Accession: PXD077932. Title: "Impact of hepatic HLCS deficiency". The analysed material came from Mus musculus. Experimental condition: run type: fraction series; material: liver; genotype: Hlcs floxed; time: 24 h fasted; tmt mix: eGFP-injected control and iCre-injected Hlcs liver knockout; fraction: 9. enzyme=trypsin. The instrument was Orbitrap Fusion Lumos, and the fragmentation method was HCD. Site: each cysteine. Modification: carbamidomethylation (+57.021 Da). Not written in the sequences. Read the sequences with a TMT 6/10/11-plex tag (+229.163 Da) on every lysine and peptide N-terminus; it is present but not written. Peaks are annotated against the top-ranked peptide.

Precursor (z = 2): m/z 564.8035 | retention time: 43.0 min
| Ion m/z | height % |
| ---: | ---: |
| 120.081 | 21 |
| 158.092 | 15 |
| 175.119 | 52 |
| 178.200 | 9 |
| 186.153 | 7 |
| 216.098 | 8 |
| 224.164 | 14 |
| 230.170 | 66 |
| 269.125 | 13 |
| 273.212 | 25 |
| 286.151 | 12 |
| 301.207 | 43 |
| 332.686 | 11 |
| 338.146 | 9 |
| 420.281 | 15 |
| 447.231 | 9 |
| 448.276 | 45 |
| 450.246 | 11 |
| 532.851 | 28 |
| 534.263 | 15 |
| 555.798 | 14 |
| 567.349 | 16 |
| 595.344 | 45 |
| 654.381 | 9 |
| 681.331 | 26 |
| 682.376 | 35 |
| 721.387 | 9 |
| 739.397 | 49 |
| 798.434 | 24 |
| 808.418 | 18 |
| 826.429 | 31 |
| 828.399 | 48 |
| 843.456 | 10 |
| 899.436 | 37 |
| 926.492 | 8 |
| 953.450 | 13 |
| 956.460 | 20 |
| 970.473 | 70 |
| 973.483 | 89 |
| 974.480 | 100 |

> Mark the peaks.
y1 +R = 175.12 | y4 +GSQ = 447.23 | y5 +S = 534.26 | y6 +F = 681.33 | y7 +F = 828.40 | b1 +A = 301.21 | b2 +F = 448.28 | b3 +F = 595.34 | b4 +S = 682.38 | b5 +G = 739.40 | b6 +S = 826.43 | y1-NH3 = 158.09 | y2-NH3 = 286.15 | b5-H2O = 721.39 | b6-H2O = 808.42 | a1 = 273.21 | a2 = 420.28 | a3 = 567.35 | a4 = 654.38 | a6 = 798.43 | parent-H2O^2 = 555.80 | internal-SQ = 216.10 | immonium F = 120.08 | whole tag = 230.17

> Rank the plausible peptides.
1. AFFSGSQR, very strong

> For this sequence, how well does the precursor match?
The calculated value is m/z 564.8036, and the resulting error is -0.2 ppm.

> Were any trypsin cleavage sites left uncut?
Count: 0.